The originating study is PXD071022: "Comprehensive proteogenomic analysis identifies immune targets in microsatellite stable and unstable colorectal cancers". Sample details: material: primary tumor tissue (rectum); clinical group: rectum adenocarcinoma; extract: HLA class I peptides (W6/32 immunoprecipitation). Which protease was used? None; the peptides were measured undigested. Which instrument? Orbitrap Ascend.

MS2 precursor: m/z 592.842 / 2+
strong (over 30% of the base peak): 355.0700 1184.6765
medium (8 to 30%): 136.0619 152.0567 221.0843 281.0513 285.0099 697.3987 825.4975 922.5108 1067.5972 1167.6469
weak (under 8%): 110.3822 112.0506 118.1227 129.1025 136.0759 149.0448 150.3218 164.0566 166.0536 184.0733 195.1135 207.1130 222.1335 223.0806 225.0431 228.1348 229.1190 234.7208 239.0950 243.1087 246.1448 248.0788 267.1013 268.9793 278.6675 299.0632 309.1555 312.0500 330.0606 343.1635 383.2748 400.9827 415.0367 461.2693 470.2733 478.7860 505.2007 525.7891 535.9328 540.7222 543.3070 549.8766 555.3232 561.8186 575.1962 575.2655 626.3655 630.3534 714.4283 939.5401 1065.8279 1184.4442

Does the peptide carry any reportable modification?
No reportable modification.

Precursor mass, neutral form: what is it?
In daltons, 1183.669, from (m/z − 1.00728) × 2.

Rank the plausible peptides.
RLIGDAAKNQV (high)

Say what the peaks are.
  228.1348 y2-H2O
  229.1190 y2-NH3
  246.1448 y2
  343.1635 y3-NH3
  383.2748 b3
  461.2693 b9-H2O^2
  470.2733 b9^2
  525.7891 b10-NH3^2
  555.3232 b5
  626.3655 b6
  630.3534 y6
  697.3987 b7
  825.4975 b8
  922.5108 b9-NH3
  939.5401 b9
  1067.5972 b10
  1184.6765 precursor

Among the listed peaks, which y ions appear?
y2 and y6.

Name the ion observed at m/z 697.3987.
m/z 697.3987 is assigned as b7, that is, the first 7 residues (RLIGDAA), charge 1+.

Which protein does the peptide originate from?
Heat shock-related 70 kDa protein 2 (HSPA2, P54652), residues 50 to 60; number of other genes with the same peptide: 3.